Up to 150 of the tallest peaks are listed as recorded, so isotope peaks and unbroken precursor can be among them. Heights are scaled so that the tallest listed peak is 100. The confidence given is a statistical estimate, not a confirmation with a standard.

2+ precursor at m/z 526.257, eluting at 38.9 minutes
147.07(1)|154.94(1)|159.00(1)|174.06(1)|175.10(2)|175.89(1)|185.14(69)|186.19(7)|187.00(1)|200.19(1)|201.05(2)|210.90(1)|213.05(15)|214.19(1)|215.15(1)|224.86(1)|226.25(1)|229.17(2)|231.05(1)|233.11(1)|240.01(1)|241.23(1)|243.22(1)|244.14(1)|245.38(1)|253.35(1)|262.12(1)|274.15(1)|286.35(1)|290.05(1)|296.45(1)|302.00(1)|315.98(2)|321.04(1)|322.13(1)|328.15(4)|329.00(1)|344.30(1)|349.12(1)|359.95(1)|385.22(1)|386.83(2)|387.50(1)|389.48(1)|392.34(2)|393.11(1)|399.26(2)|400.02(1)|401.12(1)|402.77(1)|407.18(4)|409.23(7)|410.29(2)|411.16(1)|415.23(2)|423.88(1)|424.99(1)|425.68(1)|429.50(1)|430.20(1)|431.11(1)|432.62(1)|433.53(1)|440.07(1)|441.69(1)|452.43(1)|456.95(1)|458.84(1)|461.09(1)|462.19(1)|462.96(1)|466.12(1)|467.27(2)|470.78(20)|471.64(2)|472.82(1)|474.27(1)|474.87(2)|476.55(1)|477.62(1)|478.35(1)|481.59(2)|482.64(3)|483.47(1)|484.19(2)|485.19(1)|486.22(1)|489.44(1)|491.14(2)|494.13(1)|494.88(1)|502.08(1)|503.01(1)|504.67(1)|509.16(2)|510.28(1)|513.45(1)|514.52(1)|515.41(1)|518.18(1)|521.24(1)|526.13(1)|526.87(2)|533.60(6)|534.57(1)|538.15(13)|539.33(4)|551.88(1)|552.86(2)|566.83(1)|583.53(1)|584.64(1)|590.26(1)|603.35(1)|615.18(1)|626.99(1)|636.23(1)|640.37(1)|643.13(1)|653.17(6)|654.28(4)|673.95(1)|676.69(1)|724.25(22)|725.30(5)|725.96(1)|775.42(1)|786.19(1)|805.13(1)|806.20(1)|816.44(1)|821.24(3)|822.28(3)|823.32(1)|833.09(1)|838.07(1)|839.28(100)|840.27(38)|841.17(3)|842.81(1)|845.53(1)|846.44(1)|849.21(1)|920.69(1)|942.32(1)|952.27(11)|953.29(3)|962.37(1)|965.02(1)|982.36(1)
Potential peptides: {"VIDADEAYR": 0.99}
Elemental formula: C45H70N12O17
Monoisotopic mass: 1050.4982 Da
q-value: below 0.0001
From protein: short-chain-enoyl-CoA hydratase (crt, D6GPX4)
Residues: 166-174
Neutral mass: 1050.499 Da
Order taken from the database: A7-Y8
Fragment ions:
* 175.10 = y1 +R
* 409.23 = y3 +AY
* 538.15 = y4 +E
* 653.17 = y5 +D
* 724.25 = y6 +A
* 839.28 = y7 +D
* 952.27 = y8 +I
* 213.05 = b2 +VI
* 328.15 = b3 +D
* 399.26 = b4 +A
* 821.24 = y7-18
* 185.14 = a2
* 410.29 = y3 13C
* 539.33 = y4 13C
* 725.30 = y6 13C
* 840.27 = y7 13C
* 953.29 = y8 13C

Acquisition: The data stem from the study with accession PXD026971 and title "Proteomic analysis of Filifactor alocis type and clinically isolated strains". Species: Filifactor alocis. The protease here was trypsin. How were the spectra acquired? On Orbitrap Fusion, using HCD. Low-resolution MS/MS; allow 0.5 m/z on fragment masses.